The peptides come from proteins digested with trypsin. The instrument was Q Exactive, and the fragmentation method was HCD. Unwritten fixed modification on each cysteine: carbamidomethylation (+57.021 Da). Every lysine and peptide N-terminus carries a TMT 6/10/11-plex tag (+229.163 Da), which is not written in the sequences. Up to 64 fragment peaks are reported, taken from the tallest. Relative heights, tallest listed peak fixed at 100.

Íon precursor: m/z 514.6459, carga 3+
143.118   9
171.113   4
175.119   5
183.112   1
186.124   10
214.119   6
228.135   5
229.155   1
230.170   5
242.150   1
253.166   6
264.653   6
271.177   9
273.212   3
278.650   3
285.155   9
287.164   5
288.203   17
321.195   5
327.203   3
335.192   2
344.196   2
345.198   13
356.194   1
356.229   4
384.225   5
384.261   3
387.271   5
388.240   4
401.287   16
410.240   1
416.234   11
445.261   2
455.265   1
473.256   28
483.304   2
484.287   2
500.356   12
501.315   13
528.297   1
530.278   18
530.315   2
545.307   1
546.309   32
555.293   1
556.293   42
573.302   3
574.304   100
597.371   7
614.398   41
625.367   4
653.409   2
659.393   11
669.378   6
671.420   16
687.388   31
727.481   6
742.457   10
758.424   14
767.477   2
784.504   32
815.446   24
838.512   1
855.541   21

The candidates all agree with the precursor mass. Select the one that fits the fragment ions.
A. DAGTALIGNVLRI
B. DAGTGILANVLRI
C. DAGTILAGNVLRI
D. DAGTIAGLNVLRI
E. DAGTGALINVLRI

DAGTIAGLNVLRI, listed as D.

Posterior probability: 99%
Peaks accounted for:
m/z 288.20: y2
m/z 401.29: y3
m/z 500.36: y4
m/z 614.40: y5
m/z 727.48: y6
m/z 784.50: y7
m/z 855.54: y8
m/z 345.20: b1
m/z 416.23: b2
m/z 473.26: b3
m/z 574.30: b4
m/z 687.39: b5
m/z 758.42: b6
m/z 815.45: b7
m/z 271.18: y2-NH3
m/z 384.26: y3-NH3
m/z 597.37: y5-NH3
m/z 767.48: y7-NH3
m/z 838.51: y8-NH3
m/z 556.29: b4-H2O
m/z 669.38: b5-H2O
m/z 388.24: a2
m/z 445.26: a3
m/z 546.31: a4
m/z 659.39: a5
m/z 143.12: int(GL-CO)
m/z 171.11: int(GL)
m/z 186.12: int(NV-CO)
m/z 214.12: int(NV)
m/z 228.14: int(LN)
m/z 242.15: int(IAG)
m/z 285.16: int(GLN)
m/z 327.20: int(LNV)
m/z 356.19: int(AGLN)
m/z 384.23: int(GLNV)
m/z 483.30: int(NVLR)
m/z 230.17: tag ion